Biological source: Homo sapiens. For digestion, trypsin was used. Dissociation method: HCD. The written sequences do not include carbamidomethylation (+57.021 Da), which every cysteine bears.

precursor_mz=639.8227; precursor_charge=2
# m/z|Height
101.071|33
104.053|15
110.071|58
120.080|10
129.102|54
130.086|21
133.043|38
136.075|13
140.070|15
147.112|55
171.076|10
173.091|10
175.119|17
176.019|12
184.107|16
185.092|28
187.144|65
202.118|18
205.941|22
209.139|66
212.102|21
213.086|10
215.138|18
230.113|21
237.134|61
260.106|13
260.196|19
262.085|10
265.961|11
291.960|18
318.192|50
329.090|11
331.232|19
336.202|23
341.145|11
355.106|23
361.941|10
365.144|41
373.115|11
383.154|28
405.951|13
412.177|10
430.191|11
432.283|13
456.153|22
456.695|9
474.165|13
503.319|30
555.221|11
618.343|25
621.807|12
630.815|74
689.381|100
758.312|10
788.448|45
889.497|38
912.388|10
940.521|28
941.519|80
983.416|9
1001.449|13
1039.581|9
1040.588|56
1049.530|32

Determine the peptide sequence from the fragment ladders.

The neutral mass calculated from the precursor m/z 639.8227 and charge 2+ is 1277.631 Da.

y ladder as read from the C-terminus, with water plus a proton (19.018) as the base:
y1 147.112: +128.094 = K
y2 260.196: +113.084 = L/I
y3 331.232: +71.036 = A
y4 432.283: +101.051 = T
y5 503.319: +71.036 = A
y6 618.343: +115.024 = D
y7 689.381: +71.038 = A
y8 788.448: +99.067 = V
y9 889.497: +101.049 = T
y10 1049.530: +160.033 = C(+57.02)
The last y ion falls 229.11 short of MH+, which corresponds to possibly Q + T

The steps fix [gap 229.11]CTVADATALK, where a mass stands for residues that they leave open. Read L as L or I.

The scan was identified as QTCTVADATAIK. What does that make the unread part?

QT accounts for the 229.11 gap (calc. 229.106).
Whole peptide: calculated 1277.629 Da, measured 1277.631.

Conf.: very high, 99%
Ions assigned: y7 at 689.381 | parent-H2O++ at 630.815 | y1 at 147.112 | y1-H2O at 129.102 | y8 at 788.448 | y9 at 889.497 | imm C(cam) at 133.043 | a1 at 101.071 | y10 at 1049.530 | y5 at 503.319 | y6 at 618.343 | b2-H2O at 212.102 | y1-NH3 at 130.086 | b2 at 230.113 | y3 at 331.232 | y2 at 260.196 | a2 at 202.118 | b4-NH3 at 474.165 | y4 at 432.283 | b3-NH3 at 373.115 | b2-NH3 at 213.086 | b7-H2O at 758.312